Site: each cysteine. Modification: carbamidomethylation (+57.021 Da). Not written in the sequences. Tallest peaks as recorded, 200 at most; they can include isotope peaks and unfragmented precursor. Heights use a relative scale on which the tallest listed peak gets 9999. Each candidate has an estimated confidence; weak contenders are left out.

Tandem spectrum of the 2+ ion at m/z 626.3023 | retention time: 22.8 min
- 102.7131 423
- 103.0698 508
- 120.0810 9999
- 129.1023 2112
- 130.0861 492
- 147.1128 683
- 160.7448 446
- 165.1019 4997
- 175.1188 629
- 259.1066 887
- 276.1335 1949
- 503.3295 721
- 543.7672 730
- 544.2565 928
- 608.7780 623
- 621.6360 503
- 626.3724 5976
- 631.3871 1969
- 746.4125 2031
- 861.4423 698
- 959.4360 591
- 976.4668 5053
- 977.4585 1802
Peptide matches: {"FQDDDQTRVK": 0.99}
Monoisotopic mass: 1250.5891 Da | Precursor mass error: +0.7 ppm | Cleavages seen: 6 of 9 | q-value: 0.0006 | Protein match: DnaJ homolog subfamily C member 11 (DNAJC11, Q9NVH1) | Species: Homo sapiens | Residues whose order the peaks leave open: F1-Q2, T7-V9
Peak assignments: imm. F = 120.0810 | y8 = 976.4668 | y1-H2O = 129.1023 | y6 = 746.4125 | y5 = 631.3871 | b2 = 276.1335 | y9-NH3(2+) = 544.2565 | b2-NH3 = 259.1066 | y4 = 503.3295 | y7 = 861.4423 | y1 = 147.1128 | y8-NH3 = 959.4360 | y1-NH3 = 130.0861

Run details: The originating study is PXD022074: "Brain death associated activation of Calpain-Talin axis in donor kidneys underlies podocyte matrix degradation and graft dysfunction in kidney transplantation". Organism(s): Homo sapiens. Sample details: run type: fraction series; material: kidney cortex biopsy, pooled; fraction: gel slice 12. Proteolysis was carried out with trypsin. Tandem mass spectra were obtained on Q Exactive HF.